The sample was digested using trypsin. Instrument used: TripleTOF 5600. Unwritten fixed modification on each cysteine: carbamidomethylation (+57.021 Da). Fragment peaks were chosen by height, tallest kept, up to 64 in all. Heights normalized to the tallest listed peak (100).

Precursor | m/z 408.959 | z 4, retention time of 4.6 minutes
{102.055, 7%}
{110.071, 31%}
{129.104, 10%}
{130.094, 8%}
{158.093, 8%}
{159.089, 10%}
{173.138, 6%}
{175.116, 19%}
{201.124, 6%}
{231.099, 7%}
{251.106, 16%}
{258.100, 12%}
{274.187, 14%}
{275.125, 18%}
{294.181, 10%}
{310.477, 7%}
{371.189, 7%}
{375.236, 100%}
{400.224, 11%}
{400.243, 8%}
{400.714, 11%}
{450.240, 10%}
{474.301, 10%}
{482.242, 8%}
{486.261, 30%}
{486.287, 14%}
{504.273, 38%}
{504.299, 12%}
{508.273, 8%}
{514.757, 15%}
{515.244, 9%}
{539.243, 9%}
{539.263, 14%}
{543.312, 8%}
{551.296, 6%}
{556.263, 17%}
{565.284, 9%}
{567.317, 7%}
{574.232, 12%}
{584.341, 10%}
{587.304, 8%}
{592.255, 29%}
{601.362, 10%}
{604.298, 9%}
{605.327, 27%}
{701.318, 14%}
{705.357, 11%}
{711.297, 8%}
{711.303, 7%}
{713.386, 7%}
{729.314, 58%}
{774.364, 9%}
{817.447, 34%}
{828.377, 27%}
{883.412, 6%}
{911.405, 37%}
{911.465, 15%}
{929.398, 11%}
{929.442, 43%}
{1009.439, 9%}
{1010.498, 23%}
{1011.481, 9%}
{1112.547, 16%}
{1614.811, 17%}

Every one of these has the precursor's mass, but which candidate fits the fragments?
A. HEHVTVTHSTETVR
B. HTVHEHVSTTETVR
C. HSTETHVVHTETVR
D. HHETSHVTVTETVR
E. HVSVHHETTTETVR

D fits best. Tally of matched b and y ions: 7 for A, 7 for B, 7 for C, 12 for D and 7 for E.

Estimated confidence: 0.99
Fragment matches:
immonium E: 102.055
immonium H: 110.071
y1-NH3: 158.093
y1: 175.116
internal VT: 201.124
internal ET: 231.099
y2: 274.187
b2: 275.125
b8^3+: 310.477
y3: 375.236
y4-H2O: 486.261
y4: 504.273
b9^2+: 514.757
b10-H2O^2+: 556.263
b10^2+: 565.284
b5-H2O: 574.232
y5-H2O: 587.304
b5: 592.255
y5: 605.327
b6-H2O: 711.297
b6: 729.314
b7: 828.377
b8-H2O: 911.405
b9-H2O: 1010.498